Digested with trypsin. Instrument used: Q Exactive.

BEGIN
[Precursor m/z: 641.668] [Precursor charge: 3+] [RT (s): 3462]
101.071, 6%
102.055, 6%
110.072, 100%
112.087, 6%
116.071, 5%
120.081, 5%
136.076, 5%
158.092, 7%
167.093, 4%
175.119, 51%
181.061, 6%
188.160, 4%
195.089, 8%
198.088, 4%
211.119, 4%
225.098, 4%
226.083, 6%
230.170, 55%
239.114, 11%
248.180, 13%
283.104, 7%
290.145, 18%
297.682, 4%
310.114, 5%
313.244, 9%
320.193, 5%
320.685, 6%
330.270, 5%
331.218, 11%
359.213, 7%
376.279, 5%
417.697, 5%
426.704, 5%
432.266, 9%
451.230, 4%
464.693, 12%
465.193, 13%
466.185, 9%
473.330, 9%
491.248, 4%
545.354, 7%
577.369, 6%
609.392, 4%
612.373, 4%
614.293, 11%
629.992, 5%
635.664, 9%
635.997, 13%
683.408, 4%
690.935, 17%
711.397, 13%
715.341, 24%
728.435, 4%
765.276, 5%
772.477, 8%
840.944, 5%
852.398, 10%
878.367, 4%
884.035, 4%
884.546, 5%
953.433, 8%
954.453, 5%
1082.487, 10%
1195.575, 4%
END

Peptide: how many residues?
14 residues in total.

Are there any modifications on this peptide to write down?
Yes, record a TMT 6/10/11-plex tag on K4.

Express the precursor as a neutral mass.
1921.982 Da, i.e. (m/z − 1.00728) × 3.

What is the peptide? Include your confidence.
QNGK(tmt)ALETHTYFER
P(correct): 99%
Lower-ranked matches: nothing close

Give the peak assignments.
175.119 → y1
451.230 → y3
614.293 → y4
715.341 → y5
852.398 → y6
426.704 → y6++
1082.487 → y8
1195.575 → y9
840.944 → y12++
158.092 → y1-NH3
417.697 → y6-H2O++
225.098 → b2-H2O
226.083 → b2-NH3
283.104 → b3-NH3
320.193 → b4-H2O++
320.685 → b4-NH3++
711.397 → b5-NH3
101.071 → a1
635.664 → precursor-H2O+++
635.997 → precursor-NH3+++
211.119 → internal TH-CO
239.114 → internal TH
102.055 → immonium E
110.072 → immonium H
112.087 → immonium R-NH3
120.081 → immonium F
136.076 → immonium Y
230.170 → cleaved tag